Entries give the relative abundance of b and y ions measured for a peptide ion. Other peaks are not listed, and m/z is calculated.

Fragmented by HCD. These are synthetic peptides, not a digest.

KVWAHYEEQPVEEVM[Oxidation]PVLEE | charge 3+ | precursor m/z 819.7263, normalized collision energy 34
BEGIN PEAKS
moz=148.060, ab=62, label=y1
moz=228.171, ab=9, label=b2
moz=277.103, ab=26, label=y2
moz=390.187, ab=25, label=y3
moz=457.730, ab=5, label=b7^2+
moz=485.287, ab=7, label=b4
moz=522.251, ab=12, label=b8^2+
moz=586.280, ab=69, label=b9^2+
moz=622.346, ab=20, label=b5
moz=634.807, ab=30, label=b10^2+
moz=684.341, ab=40, label=b11^2+
moz=733.344, ab=6, label=y6
moz=748.862, ab=57, label=b12^2+
moz=785.409, ab=14, label=b6
moz=813.383, ab=100, label=b13^2+
moz=862.918, ab=33, label=b14^2+
moz=914.452, ab=18, label=b7
moz=936.435, ab=21, label=b15^2+
moz=1043.495, ab=25, label=b8
moz=1171.553, ab=59, label=b9
moz=1367.674, ab=6, label=b11
END PEAKS

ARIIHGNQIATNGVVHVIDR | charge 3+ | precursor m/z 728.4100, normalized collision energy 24
BEGIN PEAKS
moz=175.119, ab=19, label=y1
moz=228.146, ab=2, label=b2
moz=290.146, ab=7, label=y2
moz=320.182, ab=15, label=y5^2+
moz=369.716, ab=11, label=y6^2+
moz=381.722, ab=8, label=b7^2+
moz=403.230, ab=12, label=y3
moz=419.251, ab=2, label=y7^2+
moz=445.751, ab=81, label=b8^2+
moz=447.761, ab=7, label=y8^2+
moz=454.314, ab=9, label=b4
moz=502.293, ab=63, label=b9^2+
moz=502.298, ab=63, label=y4
moz=504.783, ab=5, label=y9^2+
moz=537.812, ab=49, label=b10^2+
moz=555.307, ab=11, label=y10^2+
moz=588.336, ab=14, label=b11^2+
moz=590.825, ab=6, label=y11^2+
moz=591.373, ab=12, label=b5
moz=639.357, ab=33, label=y5
moz=645.357, ab=17, label=b12^2+
moz=647.367, ab=3, label=y12^2+
moz=673.868, ab=36, label=b13^2+
moz=711.397, ab=4, label=y13^2+
moz=723.402, ab=100, label=b14^2+
moz=738.426, ab=40, label=y6
moz=762.437, ab=6, label=b7
moz=772.936, ab=15, label=b15^2+
moz=796.929, ab=7, label=y15^2+
moz=837.494, ab=5, label=y7
moz=841.466, ab=8, label=b16^2+
moz=865.458, ab=5, label=y16^2+
moz=890.495, ab=6, label=b8
moz=891.000, ab=5, label=b17^2+
moz=894.516, ab=19, label=y8
moz=1003.580, ab=5, label=b9
moz=1005.056, ab=10, label=b19^2+
moz=1008.559, ab=19, label=y9
moz=1074.617, ab=6, label=b10
moz=1109.606, ab=24, label=y10
moz=1180.643, ab=24, label=y11
moz=1293.727, ab=4, label=y12
END PEAKS

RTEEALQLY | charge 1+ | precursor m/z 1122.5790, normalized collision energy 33
BEGIN PEAKS
moz=387.199, ab=85, label=b3
moz=516.241, ab=97, label=b4
moz=587.278, ab=40, label=b5
moz=700.362, ab=94, label=b6
moz=828.421, ab=77, label=b7
moz=941.505, ab=100, label=b8
END PEAKS

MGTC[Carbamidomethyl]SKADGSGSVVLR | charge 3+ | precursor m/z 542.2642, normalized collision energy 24
BEGIN PEAKS
moz=175.119, ab=4, label=y1
moz=189.069, ab=12, label=b2
moz=288.203, ab=2, label=y2
moz=290.117, ab=6, label=b3
moz=387.271, ab=18, label=y3
moz=426.173, ab=2, label=b8^2+
moz=486.340, ab=15, label=y4
moz=570.226, ab=8, label=b12^2+
moz=573.372, ab=11, label=y5
moz=588.323, ab=9, label=y12^2+
moz=630.393, ab=22, label=y6
moz=668.338, ab=31, label=y13^2+
moz=718.862, ab=30, label=y14^2+
moz=747.372, ab=100, label=y15^2+
moz=774.447, ab=8, label=y8
moz=960.511, ab=3, label=y10
moz=995.392, ab=2, label=b10
END PEAKS

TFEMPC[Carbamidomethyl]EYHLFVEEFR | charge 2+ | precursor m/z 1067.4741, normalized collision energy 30
BEGIN PEAKS
moz=175.119, ab=11, label=y1
moz=249.123, ab=76, label=b2
moz=322.187, ab=31, label=y2
moz=378.166, ab=100, label=b3
moz=451.230, ab=16, label=y3
moz=509.206, ab=5, label=b4
moz=580.273, ab=17, label=y4
moz=679.341, ab=18, label=y5
moz=764.848, ab=9, label=y11^2+
moz=813.375, ab=99, label=y12^2+
moz=826.409, ab=45, label=y6
moz=878.895, ab=25, label=y13^2+
moz=895.332, ab=2, label=b7
moz=939.493, ab=38, label=y7
moz=943.416, ab=5, label=y14^2+
moz=1076.552, ab=41, label=y8
moz=1195.455, ab=6, label=b9
moz=1239.616, ab=25, label=y9
moz=1308.539, ab=2, label=b10
moz=1368.658, ab=12, label=y10
moz=1528.689, ab=9, label=y11
moz=1625.742, ab=54, label=y12
END PEAKS